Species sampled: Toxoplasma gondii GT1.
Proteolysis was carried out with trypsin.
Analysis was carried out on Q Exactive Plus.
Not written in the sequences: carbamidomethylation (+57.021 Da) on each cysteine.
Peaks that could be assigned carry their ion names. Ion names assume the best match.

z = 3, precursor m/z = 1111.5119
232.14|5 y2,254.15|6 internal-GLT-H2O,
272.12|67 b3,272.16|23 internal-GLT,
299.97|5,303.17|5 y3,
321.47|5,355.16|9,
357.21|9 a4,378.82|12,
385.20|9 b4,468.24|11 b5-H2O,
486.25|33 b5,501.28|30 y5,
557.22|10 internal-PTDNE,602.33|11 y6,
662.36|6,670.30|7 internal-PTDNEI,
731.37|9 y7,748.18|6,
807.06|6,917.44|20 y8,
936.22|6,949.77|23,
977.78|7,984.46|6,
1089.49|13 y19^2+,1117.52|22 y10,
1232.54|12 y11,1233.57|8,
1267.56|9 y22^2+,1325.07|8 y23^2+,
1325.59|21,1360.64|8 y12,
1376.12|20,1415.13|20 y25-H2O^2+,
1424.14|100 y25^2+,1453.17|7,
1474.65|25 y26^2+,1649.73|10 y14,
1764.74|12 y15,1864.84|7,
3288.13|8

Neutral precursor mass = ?
3331.514 Da; that is (m/z − 1.00728) times 3.

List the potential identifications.
  DVGLTPTDNEISNLVDCEKDAEWETPTAGR, secure